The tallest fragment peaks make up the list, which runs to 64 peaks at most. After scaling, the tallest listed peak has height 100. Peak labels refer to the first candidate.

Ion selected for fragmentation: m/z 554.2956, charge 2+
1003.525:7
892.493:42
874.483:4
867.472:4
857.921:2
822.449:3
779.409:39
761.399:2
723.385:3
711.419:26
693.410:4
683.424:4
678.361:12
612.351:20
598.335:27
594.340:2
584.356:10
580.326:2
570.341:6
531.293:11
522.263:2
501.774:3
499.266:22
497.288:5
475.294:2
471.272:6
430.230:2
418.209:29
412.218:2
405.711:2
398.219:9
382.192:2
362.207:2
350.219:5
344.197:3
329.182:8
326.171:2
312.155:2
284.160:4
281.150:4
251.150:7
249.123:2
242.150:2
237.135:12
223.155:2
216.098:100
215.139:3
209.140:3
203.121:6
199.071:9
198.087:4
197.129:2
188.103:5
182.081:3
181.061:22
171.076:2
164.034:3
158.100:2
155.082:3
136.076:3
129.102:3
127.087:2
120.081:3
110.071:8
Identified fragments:
- y1, 182.081
- y2, 281.150
- y3, 418.209
- y4, 531.293
- y5, 678.361
- y6, 779.409
- y7, 892.493
- b2, 216.098
- b3, 329.182
- b4, 430.230
- y6-H2O, 761.399
- y7-H2O, 874.483
- y8-NH3, 1003.525
- y8-H2O 2+, 501.774
- b2-H2O, 198.087
- b2-NH3, 199.071
- b3-NH3, 312.155
- b4-H2O, 412.218
- b7-NH3 2+, 405.711
- a2, 188.103
- internal IT-H2O, 197.129
- internal HV-CO, 209.140
- internal IT, 215.139
- internal LH-CO, 223.155
- internal HV, 237.135
- internal QI, 242.150
- internal TF, 249.123
- internal LH, 251.150
- internal ITF-H2O, 344.197
- internal LHV, 350.219
- internal ITF, 362.207
- internal FLH, 398.219
- internal ITFL, 475.294
- internal FLHV, 497.288
- internal TFLH, 499.266
- immonium H, 110.071
- immonium F, 120.081
- immonium Y, 136.076
Assignment: SQITFLHVY (near certain)
Mods: none; Molecular formula: C53H78N12O14; Error: +0.5 ppm; Explained intensity: 69%; Protein: Very long chain fatty acid elongase 2 (ELOVL2, Q9NXB9); Taxon: Homo sapiens; Precursor neutral mass: 1106.577 Da; Stretches of unproven order: S1-Q2

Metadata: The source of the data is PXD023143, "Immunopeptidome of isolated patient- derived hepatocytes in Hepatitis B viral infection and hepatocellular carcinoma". The analysed material came from Homo sapiens. Conditions of this sample: extract: HLA-I bound peptides (immunoprecipitation). Note that the peptides were measured with no protease digestion. Run on Orbitrap Fusion Lumos, fragmented with HCD.